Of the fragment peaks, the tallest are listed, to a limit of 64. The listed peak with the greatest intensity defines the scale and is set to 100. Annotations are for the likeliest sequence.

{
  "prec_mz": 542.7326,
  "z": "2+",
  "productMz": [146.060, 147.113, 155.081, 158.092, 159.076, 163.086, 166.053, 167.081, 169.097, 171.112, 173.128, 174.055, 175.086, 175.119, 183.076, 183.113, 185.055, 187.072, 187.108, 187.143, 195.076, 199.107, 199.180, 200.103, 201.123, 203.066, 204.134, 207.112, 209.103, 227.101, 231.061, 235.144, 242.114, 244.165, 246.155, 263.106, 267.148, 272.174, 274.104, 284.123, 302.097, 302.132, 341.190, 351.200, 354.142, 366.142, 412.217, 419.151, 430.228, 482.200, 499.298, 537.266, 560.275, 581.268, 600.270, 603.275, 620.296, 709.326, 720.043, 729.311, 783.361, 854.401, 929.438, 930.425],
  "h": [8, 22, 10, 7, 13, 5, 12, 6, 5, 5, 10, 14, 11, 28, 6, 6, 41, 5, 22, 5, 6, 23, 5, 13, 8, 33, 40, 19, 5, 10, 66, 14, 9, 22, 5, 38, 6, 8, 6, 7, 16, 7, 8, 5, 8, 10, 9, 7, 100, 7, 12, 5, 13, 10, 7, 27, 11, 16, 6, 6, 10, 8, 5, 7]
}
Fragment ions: y(1) 147.11, y(2) 204.13, y(4) 430.23, y(5) 620.30, y(6) 783.36, y(7) 854.40, b(2) 231.06, b(3) 302.10, y(2)-NH3 187.11, y(4)-H2O 412.22, y(5)-NH3 603.28, a(2) 203.07, a(3) 274.10, internal-DA-CO 159.08, internal-DA 187.07, internal-PE-CO 199.11, internal-PE 227.10, internal-PEG 284.12, internal-YW[Trp->Kynurenin] 354.14
Putative IDs:
1) DDAYW[Trp->Kynurenin]PEGK (prob. 0.90)
Mods: oxidation to kynurenine on W5
Elemental formula: C48H65N11O18
Share of listed intensity explained: 48%
Cleavages seen: 6 of 8
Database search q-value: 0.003
Organism: Homo sapiens
Measured neutral mass: 1083.451 Da
Residues the ladder does not order: P6-E7

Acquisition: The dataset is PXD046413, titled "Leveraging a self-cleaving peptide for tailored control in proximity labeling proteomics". Sample source (organism): Homo sapiens. Sample conditions: material: cells; extract: streptavidin pull-down of biotinylated proteins. The enzyme used for digestion was trypsin. Tandem mass spectra were obtained on Q Exactive HF. Note that fragments of known charge are reported as if singly charged.